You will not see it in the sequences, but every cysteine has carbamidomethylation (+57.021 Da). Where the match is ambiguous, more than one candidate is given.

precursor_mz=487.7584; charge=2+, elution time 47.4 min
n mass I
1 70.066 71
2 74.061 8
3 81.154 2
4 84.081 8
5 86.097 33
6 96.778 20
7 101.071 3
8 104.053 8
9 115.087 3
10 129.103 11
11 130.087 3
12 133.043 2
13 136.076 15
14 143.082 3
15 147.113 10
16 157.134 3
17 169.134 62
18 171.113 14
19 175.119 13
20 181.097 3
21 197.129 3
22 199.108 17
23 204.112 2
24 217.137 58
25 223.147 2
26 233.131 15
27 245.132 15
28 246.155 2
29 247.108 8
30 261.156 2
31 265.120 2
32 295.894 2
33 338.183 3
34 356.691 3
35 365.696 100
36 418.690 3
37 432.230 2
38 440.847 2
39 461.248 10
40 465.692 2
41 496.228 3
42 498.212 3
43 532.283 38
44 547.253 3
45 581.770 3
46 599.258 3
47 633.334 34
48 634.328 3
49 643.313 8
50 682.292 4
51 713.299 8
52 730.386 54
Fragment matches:
y1: 175.119
y2: 246.155
y4: 461.248
y5: 532.283
y6: 633.334
y7: 730.386
y7^2: 365.696
b2: 245.132
y7-H2O^2: 356.691
a2: 217.137
int. PT-CO: 171.113
int. PT-H2O: 181.097
int. PT: 199.108
imm P: 70.066
imm T: 74.061
imm L/I: 86.097
imm M: 104.053
Best match: IMPTATNAR
Posterior probability: 99%
Mods: none
Molecular formula: C40H71N13O13S
Monoisotopic mass: 973.5015 Da
Precursor error: +0.8 ppm
Matched intensity: 68%
Cleavages seen: 6 of 8
Protein match: Iron-sulfur cluster assembly protein SufB (sufB, P77522)
Protein's organism: Escherichia coli
Stretches of unproven order: I1-M2, T6-N7

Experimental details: Species listed for the study: Escherichia coli and Bacillus subtilis subsp. subtilis 6051-HGW. Conditions of this sample: strain: K12; material: cells; medium: M9 minimal medium with glucose; treatment: glucose-2-13C labeling; dose: 0% 13C2 glucose (natural abundance). Digest: trypsin. Data were collected with HCD fragmentation on Q Exactive Plus.